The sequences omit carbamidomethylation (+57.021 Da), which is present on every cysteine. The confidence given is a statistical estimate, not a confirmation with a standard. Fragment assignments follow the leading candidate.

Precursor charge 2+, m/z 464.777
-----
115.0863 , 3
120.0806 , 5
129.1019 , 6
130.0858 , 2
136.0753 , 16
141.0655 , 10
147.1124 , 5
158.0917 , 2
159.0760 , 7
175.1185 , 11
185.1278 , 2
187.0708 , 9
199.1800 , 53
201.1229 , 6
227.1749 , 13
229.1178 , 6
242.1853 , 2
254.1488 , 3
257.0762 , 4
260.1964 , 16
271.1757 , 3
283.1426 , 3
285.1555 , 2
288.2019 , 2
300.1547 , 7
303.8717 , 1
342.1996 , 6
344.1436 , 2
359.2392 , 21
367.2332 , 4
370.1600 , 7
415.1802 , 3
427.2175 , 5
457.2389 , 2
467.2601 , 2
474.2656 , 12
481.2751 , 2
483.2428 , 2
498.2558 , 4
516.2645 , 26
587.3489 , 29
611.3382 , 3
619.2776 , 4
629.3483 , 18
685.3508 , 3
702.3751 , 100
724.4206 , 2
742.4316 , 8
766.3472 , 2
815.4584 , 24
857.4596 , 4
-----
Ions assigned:
- 175.12: y1
- 288.20: y2
- 359.24: y3
- 474.27: y4
- 587.35: y5
- 702.38: y6
- 815.46: y7
- 227.17: b2
- 342.20: b3
- 158.09: y1-NH3
- 271.18: y2-NH3
- 457.24: y4-NH3
- 685.35: y6-NH3
- 199.18: a2
- 159.08: internal-DA-CO
- 185.13: internal-AL
- 187.07: internal-DA
- 201.12: internal-LD-CO
- 229.12: internal-LD
- 300.15: internal-LDA
- 344.14: internal-DLD
- 415.18: internal-DLDA
Candidates:
- LLDLDALR [0.99]
Formula: C41H73N11O13
Intensity explained: 65%
Cleavages seen: 7 of 7
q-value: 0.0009
From protein: CAP-Gly domain-containing linker protein 1 (CLIP1, P30622)
Protein positions: 773-780
Protein's organism: Homo sapiens
Precursor neutral mass: 927.539 Da

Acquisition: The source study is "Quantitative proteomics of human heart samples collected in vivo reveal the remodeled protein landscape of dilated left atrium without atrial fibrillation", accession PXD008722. This one is from Homo sapiens. Sample conditions: material: right atrium biopsy; clinical group: mitral valve regurgitation; fraction: 12. Enzymatic digestion was performed using trypsin. Instrument = Q Exactive; fragmentation = HCD.